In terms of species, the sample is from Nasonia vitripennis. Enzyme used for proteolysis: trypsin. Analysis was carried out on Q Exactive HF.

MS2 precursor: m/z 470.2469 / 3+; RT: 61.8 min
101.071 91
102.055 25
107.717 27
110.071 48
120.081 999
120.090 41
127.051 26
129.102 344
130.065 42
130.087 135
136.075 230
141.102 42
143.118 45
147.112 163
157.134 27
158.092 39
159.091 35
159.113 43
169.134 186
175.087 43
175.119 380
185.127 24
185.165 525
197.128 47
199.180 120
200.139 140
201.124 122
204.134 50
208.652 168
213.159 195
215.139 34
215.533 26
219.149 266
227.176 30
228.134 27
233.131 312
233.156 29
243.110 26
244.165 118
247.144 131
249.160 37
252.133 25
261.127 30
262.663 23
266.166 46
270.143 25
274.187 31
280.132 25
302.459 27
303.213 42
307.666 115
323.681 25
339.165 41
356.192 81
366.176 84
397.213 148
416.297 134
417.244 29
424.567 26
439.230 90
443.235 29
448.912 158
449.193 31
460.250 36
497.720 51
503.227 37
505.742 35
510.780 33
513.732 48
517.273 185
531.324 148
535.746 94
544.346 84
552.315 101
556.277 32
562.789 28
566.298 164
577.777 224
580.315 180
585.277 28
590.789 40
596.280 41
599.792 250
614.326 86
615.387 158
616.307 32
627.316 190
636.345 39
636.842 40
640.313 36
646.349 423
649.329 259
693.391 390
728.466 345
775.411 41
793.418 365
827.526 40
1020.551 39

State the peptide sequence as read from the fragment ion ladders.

Precursor m/z 470.2469, charge 3+, neutral mass 1407.719 Da.

Take water plus a proton (19.018) as the start and read the y series from the C-terminus:
y1 175.119: +156.101 = R
y2 303.213: +128.094 = K
y3 416.297: +113.084 = L/I
y4 531.324: +115.027 = D
y5 646.349: +115.025 = D
y6 793.418: +147.069 = F
y8 1020.551: +227.133 = possibly A + R, or L/I + N, or Q + V (order not shown)
Step from the last y ion to MH+: 388.18 = a gap, not read here

Here is the b series, read from the N-terminus and starting from a proton (1.007):
b2 261.127: +260.120 = possibly L/I + M(+15.99), or P + Y (order not shown)
b4 503.227: +242.100 = possibly N + Q (order not shown)
b5 616.307: +113.080 = L/I

Joining the ladders at b 261.127 and y 1020.551: 128.06 = Q
Joining the ladders at b 503.227 and y 1020.551: 114.04 = N

From these steps alone: (260.120 Da)QNLFDDLKR. Leu and Ile weigh the same, so both are written L.

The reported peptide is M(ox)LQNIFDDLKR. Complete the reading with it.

260.120: M(ox)L, 260.119 by calculation
The peptide's calculated mass is 1407.718 Da.

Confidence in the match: 0.99
Annotated peaks: imm. Q = 101.071 | imm. F = 120.081 | y1-NH3+ = 158.092 | y1+ = 175.119 | b2-CH4SO+ = 197.128 | y3-NH3++ = 200.139 | y3++ = 208.652 | a2+ = 233.131 | b2+ = 261.127 | y4++ = 266.166 | y2+ = 303.213 | y5++ = 323.681 | int(LQN) = 356.192 | y6++ = 397.213 | y3+ = 416.297 | b4-CH4SO+ = 439.230 | precursor-CH4SO+++ = 448.912 | b4+ = 503.227 | y8++ = 510.780 | y4+ = 531.324 | b5-CH4SO+ = 552.315 | b5+ = 616.307 | y5+ = 646.349 | y6-H2O+ = 775.411 | y6+ = 793.418 | y8+ = 1020.551